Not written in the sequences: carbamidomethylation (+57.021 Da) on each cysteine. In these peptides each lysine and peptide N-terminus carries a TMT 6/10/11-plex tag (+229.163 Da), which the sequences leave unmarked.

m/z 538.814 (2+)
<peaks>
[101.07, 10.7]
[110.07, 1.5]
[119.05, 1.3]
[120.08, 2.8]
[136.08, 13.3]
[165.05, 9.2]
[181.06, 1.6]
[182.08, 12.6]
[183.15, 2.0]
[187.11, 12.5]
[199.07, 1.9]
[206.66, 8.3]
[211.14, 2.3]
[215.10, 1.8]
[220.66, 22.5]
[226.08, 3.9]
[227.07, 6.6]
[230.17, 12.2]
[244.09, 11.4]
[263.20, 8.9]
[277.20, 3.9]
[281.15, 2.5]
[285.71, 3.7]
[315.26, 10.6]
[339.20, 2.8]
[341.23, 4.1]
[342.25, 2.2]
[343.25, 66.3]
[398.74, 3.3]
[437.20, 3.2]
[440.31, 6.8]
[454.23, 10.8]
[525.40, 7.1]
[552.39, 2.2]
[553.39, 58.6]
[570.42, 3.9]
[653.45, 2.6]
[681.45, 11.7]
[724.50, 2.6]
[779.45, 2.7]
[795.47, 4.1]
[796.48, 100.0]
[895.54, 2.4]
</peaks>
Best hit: LPLQDVY (confidence 99%)
Mods: only the fixed ones
Formula: C48[13C]4H82N9[15N]O14
Backbone bonds with an ion: 6 of 6
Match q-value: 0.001
Residues the ladder does not order: none
Fragment matches: b5+ (796.48), b1+ (343.25), b3+ (553.39), Y immonium (136.08), y1+ (182.08), int(DV-CO) (187.11), tag ion (230.17), b4+ (681.45), int(QD) (244.09), int(PLQD) (454.23), Q immonium (101.07), a1+ (315.26), a3+ (525.40), b2+ (440.31), int(PLQ) (339.20), b5-NH3+ (779.45), a4+ (653.45), y2+ (281.15), b6+ (895.54), int(PL) (211.14), int(PL-CO) (183.15), int(DV) (215.10)

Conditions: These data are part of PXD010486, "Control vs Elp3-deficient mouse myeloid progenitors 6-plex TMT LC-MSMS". The biological source of the sample is Mus musculus. Sample conditions: material: bone marrow myeloid progenitor cells (Lineage- Sca1- Kit+); genotypes mixed: control (Elp3 floxed) and Elp3-deficient (Elp3 floxed vav-iCre), 3 each. Protease for the digest: trypsin. Acquired on Q Exactive.